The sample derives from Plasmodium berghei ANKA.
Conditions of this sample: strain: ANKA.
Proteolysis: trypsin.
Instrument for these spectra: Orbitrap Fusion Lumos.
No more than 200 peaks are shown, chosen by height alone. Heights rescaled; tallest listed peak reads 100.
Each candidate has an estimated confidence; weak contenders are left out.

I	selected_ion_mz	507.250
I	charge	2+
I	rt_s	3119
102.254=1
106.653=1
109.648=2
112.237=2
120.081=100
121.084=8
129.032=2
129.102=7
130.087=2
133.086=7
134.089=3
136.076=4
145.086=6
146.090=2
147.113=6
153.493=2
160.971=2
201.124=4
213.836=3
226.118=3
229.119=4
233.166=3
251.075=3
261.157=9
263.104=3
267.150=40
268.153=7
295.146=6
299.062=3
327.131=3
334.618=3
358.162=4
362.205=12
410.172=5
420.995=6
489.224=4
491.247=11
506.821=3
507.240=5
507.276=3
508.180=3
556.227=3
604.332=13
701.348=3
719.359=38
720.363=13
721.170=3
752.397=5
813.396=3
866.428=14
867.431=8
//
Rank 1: FFDIETNK, probability 0.99
Modified residues: none | Monoisotopic mass: 1012.4866 Da | Cleavages seen: 7 of 7 | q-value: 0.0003 | Protein's organism: Plasmodium berghei | Precursor neutral mass: 1012.485 Da | Residues the ladder does not order: none
Peak assignments:
147.113 y1
261.157 y2
362.205 y3
491.247 y4
604.332 y5
719.359 y6
866.428 y7
295.146 b2
410.172 b3
129.102 y1-H2O
130.087 y1-NH3
701.348 y6-H2O
267.150 a2
201.124 internal DI-CO
229.119 internal DI
263.104 internal FD
358.162 internal DIE
120.081 immonium F
121.084 immonium F isotope
268.153 a2 isotope
720.363 y6 isotope
867.431 y7 isotope